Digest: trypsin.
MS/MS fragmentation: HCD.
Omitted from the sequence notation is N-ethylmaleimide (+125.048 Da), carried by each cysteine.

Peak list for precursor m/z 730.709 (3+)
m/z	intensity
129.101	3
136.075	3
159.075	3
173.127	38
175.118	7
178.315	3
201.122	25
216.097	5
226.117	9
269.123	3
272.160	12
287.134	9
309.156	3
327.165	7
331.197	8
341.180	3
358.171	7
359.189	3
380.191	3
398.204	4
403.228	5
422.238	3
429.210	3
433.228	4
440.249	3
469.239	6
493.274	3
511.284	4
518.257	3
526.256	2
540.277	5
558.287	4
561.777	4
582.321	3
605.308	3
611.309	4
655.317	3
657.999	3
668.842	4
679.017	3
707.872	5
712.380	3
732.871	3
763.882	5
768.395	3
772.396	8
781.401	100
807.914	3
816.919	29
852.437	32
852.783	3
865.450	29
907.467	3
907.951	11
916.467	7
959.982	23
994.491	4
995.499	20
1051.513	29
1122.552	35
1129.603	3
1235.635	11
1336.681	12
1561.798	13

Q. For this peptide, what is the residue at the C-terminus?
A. R, arginine.

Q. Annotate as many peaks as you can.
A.
m/z 159.075: int AS
m/z 173.127: a2
m/z 175.118: y1
m/z 201.122: b2
m/z 216.097: int SQ
m/z 226.117: int PQ
m/z 269.123: int ASQ-H2O
m/z 272.160: b3
m/z 287.134: int ASQ
m/z 309.156: int PQT-H2O
m/z 327.165: int PQT
m/z 331.197: a4
m/z 341.180: b4-H2O
m/z 358.171: int ASQA
m/z 359.189: b4
m/z 398.204: int APQT
m/z 403.228: y3
m/z 433.228: y7 2+
m/z 440.249: int PQTI
m/z 469.239: b5-H2O
m/z 511.284: int PQTIA
m/z 518.257: y4
m/z 526.256: y9 2+
m/z 540.277: b6-H2O
m/z 558.287: b6
m/z 561.777: y10 2+
m/z 611.309: b7-H2O
m/z 655.317: y5
m/z 668.842: y12 2+
m/z 732.871: y13 2+
m/z 768.395: y6
m/z 772.396: y14-H2O 2+
m/z 781.401: y14 2+
m/z 807.914: y15-H2O 2+
m/z 816.919: y15 2+
m/z 852.437: y16 2+
m/z 865.450: y7
m/z 907.467: y17-H2O 2+
m/z 907.951: y17-NH3 2+
m/z 916.467: y17 2+
m/z 959.982: y18 2+
m/z 994.491: y8
m/z 995.499: y19 2+
m/z 1051.513: y9
m/z 1122.552: y10
m/z 1235.635: y11
m/z 1336.681: y12
m/z 1561.798: y14

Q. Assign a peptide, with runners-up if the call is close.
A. SLASQAAPQTIAGEPLHDLDR
Probability correct: 99%

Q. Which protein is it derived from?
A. BY PROTMAP: gi|472588504|gb|EMS25976.1| CCR4-NOT transcriptional complex subunit CAF120 [Rhodosporidium toruloides NP11] gi|647396296|emb|CDR38336.1| RHTO0S03e08394g1_1 [Rhodosporidium toruloides] (FGENESH: predicted gene_1.521, A0A0K3C835, Rhodotorula toruloides), residues 141 to 161; number of other genes with the same peptide: 1.

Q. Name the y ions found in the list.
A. y1, y3, y4, y5, y6, y7, y8, y9, y10, y11, y12, y13, y14, y15, y16, y17, y18 and y19.

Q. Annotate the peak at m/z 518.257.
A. m/z 518.257 = y4; the last 4 residues (DLDR), charge 1+.